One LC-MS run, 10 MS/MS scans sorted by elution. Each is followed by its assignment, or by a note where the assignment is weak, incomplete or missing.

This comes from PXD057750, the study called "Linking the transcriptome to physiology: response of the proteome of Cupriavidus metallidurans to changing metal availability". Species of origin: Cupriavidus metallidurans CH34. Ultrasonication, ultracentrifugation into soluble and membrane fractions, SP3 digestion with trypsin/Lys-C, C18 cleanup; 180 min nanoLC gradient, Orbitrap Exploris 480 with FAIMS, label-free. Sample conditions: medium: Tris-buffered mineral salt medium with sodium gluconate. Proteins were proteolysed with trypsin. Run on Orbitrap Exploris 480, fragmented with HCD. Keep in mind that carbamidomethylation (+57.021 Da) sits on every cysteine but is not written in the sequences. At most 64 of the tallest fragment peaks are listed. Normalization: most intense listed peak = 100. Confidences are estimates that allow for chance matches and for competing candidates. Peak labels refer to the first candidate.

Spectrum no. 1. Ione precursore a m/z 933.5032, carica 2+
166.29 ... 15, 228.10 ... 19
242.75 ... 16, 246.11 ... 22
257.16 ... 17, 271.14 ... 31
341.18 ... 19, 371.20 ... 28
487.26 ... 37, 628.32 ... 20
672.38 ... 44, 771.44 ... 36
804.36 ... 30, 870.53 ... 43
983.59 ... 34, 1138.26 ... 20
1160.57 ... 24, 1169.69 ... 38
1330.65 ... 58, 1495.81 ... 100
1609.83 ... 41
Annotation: none made
Top hit: unassigned

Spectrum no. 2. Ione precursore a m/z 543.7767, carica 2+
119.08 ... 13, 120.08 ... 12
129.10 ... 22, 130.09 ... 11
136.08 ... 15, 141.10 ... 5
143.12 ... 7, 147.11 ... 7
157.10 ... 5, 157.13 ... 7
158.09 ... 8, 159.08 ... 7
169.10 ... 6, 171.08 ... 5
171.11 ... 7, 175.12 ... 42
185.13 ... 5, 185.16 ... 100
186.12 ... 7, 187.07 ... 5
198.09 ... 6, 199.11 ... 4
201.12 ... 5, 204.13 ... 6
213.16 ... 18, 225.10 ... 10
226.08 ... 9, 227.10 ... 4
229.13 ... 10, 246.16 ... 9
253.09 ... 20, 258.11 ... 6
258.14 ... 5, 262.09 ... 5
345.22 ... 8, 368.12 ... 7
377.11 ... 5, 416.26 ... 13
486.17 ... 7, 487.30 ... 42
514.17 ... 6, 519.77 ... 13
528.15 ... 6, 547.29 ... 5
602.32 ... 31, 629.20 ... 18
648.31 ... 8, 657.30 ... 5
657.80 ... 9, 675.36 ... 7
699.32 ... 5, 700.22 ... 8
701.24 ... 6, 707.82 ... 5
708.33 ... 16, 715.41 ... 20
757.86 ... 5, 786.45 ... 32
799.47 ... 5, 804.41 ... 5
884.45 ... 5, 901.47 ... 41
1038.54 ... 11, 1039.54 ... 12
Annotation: none made
Top hit: unidentified
Seems to contain ions of: LVTCDHDALDAAVAR (3+), giving y_1 175.12, b_2 213.16, y_2 246.16, y_3 345.22, y_4 416.26, y_5 487.30, y_6 602.32, y_7 715.41, y_8 786.45, y_9 901.47

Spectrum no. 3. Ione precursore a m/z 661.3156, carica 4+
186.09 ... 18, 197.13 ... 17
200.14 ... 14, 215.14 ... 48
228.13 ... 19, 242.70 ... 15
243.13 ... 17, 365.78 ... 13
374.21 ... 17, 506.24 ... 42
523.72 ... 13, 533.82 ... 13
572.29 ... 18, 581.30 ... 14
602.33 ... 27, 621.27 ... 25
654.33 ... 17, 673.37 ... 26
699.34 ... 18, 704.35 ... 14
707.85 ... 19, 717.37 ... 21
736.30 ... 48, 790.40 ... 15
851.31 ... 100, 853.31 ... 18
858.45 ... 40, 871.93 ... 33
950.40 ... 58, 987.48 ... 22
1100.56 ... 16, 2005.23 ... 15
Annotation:
y_4	506.24
y_5	621.27
y_6	736.30
y_7	851.31
y_8	950.40
b_15^2	790.40
y_9-17^2	523.72
b_14-18^2	707.85
Top hit: TATPSPTPHRGETVFIVDDDEAMR (highly likely, 90%)
PTMs: none; Elemental formula: C112H176N32O40S; Mass error: -4.1 ppm

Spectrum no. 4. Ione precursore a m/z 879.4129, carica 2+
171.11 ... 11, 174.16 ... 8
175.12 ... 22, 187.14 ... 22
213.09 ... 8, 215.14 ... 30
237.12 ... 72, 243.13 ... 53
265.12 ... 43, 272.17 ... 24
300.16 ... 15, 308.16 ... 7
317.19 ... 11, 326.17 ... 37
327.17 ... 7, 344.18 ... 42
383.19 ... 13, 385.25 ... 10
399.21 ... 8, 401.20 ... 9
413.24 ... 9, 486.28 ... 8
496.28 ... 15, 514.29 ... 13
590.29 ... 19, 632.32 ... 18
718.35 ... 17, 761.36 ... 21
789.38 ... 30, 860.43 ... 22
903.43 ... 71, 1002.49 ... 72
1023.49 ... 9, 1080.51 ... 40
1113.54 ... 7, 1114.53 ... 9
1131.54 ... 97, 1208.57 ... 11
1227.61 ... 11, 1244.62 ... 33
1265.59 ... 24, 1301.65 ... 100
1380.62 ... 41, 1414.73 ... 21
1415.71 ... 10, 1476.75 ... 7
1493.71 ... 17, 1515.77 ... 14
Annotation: none made
Top hit: no reliable match
Seems to contain ions of: LETLGLEVNAQSGEAAR (2+), giving y_1 175.12, b_2 243.13, b_3 344.18, b_5 514.29, y_6 590.29, y_7 718.35, y_8 789.38, y_9 903.43, y_10 1002.49, y_11 1131.54, y_12 1244.62, y_13 1301.65, y_14 1414.73, y_15 1515.77

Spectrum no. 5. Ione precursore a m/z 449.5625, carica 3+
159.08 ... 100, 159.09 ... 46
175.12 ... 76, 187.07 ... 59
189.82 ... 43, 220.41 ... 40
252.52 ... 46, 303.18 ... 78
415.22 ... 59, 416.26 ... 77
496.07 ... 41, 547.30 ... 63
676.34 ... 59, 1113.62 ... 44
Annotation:
y_1	175.12
y_3	303.18
y_4	416.26
y_5	547.30
y_6	676.34
b_2	187.07
a_2	159.08
Top hit: GESAVVQEMLAGR (almost certain, 98%)
PTMs: none; Elemental formula: C55H95N17O20S; Mass error: -0.2 ppm

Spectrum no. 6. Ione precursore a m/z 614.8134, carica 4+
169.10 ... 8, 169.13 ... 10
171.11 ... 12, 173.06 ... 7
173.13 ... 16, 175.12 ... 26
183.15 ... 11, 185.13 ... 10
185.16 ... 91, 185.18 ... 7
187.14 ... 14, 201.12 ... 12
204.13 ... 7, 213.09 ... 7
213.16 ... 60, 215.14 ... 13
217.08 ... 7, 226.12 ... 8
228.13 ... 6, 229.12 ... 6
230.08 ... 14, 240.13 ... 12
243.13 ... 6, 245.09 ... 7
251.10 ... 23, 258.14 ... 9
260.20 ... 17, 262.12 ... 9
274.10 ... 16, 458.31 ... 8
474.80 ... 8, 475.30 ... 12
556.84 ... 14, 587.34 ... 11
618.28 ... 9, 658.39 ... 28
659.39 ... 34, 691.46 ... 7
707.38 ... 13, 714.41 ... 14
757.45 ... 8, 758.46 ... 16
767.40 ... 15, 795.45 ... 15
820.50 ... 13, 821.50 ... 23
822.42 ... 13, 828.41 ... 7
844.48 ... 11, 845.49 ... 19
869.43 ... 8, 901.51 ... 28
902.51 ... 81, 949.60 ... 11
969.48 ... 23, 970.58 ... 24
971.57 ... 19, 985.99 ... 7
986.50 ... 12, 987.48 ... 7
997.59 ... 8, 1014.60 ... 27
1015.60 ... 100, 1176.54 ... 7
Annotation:
y_2	204.13
y_7	795.45
y_18^2	985.99
b_2	215.14
b_9	828.41
a_2	187.14
y_18^2+i	986.50
Top hit: LTDGVPASSFHDYTGLPLHMIGK (about even, 60%); another sequence or form (about even, 40%)
Another precursor seems to contribute: LVLGSVAEAVIR (2+), giving y_1 175.12, b_2 213.16, y_4 458.31, y_7 757.45, y_9 901.51, y_10 1014.60

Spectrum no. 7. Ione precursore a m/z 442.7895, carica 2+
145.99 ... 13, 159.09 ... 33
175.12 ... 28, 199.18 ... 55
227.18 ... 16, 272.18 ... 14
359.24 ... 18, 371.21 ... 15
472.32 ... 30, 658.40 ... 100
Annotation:
y_1	175.12
y_3	359.24
y_4	472.32
y_5	658.40
b_2	227.18
a_2	199.18
int. WLA	371.21
immonium W	159.09
Top hit: LIWLALR (more likely than not, 80%); another sequence or form (less likely, 20%)

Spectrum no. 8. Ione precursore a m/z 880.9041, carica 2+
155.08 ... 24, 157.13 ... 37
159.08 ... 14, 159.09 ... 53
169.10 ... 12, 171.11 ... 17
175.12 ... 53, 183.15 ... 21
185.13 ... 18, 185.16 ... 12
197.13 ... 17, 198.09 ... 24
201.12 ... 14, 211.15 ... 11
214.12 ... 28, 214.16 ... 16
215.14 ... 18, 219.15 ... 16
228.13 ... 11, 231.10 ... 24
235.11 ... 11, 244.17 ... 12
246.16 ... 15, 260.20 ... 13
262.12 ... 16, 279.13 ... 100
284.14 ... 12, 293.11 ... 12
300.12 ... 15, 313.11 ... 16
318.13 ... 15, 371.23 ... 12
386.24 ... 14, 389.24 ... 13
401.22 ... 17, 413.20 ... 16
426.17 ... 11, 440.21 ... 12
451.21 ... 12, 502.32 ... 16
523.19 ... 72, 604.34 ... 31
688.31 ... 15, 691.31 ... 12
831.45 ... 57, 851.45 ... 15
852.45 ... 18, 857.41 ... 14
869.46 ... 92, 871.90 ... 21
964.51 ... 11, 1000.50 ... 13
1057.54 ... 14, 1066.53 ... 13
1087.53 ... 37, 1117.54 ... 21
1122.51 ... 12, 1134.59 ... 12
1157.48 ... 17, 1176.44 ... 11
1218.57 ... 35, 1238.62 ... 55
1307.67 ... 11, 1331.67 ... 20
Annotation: none made
Top hit: no peptide assigned

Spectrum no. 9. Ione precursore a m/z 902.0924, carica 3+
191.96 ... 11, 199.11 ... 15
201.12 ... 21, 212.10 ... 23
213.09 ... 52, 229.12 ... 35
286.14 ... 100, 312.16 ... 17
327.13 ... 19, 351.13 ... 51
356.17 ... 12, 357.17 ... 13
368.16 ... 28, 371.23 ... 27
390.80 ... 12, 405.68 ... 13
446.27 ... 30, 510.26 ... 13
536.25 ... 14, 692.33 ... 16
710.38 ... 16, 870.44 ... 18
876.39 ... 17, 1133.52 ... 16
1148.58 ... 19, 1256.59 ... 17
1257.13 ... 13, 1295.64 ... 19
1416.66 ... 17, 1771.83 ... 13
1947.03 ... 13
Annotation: none made
Top hit: no confident match

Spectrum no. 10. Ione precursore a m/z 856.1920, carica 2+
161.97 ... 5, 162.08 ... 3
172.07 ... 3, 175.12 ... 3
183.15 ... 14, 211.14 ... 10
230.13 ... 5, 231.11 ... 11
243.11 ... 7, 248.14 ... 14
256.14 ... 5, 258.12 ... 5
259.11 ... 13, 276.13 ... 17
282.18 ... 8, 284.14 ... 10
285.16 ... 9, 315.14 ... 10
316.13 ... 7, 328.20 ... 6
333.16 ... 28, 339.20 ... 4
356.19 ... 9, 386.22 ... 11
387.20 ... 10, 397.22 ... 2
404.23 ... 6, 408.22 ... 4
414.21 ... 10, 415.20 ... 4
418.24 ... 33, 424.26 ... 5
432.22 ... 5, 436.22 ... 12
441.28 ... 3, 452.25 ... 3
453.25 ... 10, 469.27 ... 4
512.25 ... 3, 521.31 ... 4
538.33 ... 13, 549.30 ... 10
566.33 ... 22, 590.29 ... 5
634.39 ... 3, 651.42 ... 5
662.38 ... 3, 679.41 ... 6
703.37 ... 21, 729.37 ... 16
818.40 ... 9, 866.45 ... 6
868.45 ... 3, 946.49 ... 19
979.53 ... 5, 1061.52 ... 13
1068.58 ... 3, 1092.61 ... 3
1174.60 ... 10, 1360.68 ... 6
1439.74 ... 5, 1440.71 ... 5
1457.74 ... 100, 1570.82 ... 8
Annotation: none made
Top hit: unassigned